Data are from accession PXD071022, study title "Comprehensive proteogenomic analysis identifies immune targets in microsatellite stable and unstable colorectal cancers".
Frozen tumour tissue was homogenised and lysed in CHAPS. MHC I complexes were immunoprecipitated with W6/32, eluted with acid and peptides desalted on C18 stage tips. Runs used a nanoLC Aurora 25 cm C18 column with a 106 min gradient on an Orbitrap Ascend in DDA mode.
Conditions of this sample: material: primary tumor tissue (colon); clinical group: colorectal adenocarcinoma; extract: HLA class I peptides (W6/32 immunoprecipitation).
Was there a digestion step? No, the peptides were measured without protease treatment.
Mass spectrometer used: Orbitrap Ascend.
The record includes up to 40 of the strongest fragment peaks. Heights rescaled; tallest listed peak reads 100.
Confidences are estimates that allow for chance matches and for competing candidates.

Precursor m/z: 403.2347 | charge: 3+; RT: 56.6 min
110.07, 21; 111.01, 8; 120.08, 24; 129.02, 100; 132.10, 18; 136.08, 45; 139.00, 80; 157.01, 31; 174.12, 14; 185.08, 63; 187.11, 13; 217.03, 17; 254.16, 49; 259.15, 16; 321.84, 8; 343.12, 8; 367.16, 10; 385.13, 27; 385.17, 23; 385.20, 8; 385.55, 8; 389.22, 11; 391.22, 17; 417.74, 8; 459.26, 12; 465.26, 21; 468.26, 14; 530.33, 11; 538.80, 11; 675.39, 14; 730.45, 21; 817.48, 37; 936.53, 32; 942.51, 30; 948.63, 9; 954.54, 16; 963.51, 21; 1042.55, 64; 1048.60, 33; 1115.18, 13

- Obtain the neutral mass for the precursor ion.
  (m/z − 1.00728) × 3 = 1206.682 Da.

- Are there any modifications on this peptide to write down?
  None to report.

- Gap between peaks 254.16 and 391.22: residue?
  The gap comes to 137.06. The residue that fits is histidine (H), residue mass 137.06.

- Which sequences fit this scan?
  RPHSSLRELL
Confidence in the match: 99%

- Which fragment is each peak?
  m/z 254.16: b2
m/z 817.48: y7
m/z 936.53: y8-18
m/z 110.07: immonium H
m/z 963.51: b8
m/z 730.45: y6
m/z 132.10: y1
m/z 391.22: b3
m/z 954.54: y8
m/z 187.11: b3-18^2
m/z 530.33: y4
m/z 538.80: b9^2

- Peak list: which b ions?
  b2, b3, b8 and b9.

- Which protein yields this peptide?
  Tyrosine-protein kinase JAK3 (JAK3, P52333), residues 445 to 454.

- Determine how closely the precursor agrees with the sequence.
  -0.9 ppm, based on a calculated m/z of 403.2350.

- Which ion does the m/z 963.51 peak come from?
  The signal at m/z 963.51 is annotated b8: the first 8 residues (RPHSSLRE), charge 1+.